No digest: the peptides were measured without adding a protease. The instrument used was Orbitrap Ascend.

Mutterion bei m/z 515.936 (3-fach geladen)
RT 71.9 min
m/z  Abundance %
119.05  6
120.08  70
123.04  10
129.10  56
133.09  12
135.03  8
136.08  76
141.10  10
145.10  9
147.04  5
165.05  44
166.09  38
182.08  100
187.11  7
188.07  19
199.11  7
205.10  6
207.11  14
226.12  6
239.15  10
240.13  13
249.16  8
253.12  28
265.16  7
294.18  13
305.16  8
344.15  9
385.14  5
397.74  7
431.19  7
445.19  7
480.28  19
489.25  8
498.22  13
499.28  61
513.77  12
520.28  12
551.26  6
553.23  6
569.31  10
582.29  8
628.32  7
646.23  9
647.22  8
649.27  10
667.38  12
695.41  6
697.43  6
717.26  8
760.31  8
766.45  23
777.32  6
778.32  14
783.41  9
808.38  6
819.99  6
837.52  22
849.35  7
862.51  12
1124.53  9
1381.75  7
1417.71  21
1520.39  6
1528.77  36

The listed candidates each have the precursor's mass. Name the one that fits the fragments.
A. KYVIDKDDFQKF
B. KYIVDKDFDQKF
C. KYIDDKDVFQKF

Answer: C

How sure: 99%
Peaks accounted for: y1 +F at 166.09 | y2 +K at 294.18 | y4 +FQ at 569.31 | y6 +DV at 783.41 | y8^2+ +DK at 513.77 | y11 +YID at 1417.71 | b4 at 520.28 | b8^2+ at 489.25 | y9-NH3 at 1124.53 | IDD internal at 344.15 | imm. F at 120.08 | imm. Y at 136.08